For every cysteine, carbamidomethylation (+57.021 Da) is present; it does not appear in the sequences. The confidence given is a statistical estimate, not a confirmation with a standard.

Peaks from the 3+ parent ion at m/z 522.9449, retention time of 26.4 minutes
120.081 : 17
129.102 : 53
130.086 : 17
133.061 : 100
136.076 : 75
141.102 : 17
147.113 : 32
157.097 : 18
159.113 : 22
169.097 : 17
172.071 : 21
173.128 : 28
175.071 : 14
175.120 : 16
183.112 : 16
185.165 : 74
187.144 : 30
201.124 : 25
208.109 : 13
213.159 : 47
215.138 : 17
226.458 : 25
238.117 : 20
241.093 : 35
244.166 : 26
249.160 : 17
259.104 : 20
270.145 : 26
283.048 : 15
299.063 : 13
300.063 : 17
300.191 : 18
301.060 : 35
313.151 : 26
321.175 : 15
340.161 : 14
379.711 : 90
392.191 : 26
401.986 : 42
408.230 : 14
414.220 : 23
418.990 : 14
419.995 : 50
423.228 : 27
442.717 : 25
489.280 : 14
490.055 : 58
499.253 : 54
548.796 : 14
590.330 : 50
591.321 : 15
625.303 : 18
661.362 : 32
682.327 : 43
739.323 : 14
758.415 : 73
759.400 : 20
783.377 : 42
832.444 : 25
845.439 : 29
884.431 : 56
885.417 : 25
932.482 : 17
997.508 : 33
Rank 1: GNSVLVITTGPHTDR (very high, 99%)
Monoisotopic mass: 1565.8162 Da | Matched intensity: 24% | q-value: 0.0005 | Order not fixed by the main ion series: G1-N2, V4-L5, P11-D14
Explained peaks: 172.071 b2, 175.120 y1, 241.093 b3-H2O, 259.104 b3, 300.191 int(SVL), 313.151 y5^2, 340.161 b4-H2O, 392.191 y7^2, 442.717 y8^2, 499.253 y9^2, 548.796 y10^2, 625.303 y5, 682.327 y6, 783.377 y7, 884.431 y8, 997.508 y9
Likely interfering peptide: LSSPATLNSR (2+), giving 201.124 b2, 489.280 y4, 590.330 y5, 661.362 y6, 758.415 y7, 932.482 y9

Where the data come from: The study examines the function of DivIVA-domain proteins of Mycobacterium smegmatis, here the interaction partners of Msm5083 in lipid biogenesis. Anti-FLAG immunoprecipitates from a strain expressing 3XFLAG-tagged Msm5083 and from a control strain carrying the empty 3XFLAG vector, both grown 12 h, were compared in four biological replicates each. The sample: organism: Mycobacterium smegmatis; material: cell lysate immunoprecipitate; treatment: anti-FLAG pull-down; time: 12 h growth. Digestion: trypsin. Fragmentation was carried out by HCD, with orbitrap as the instrument.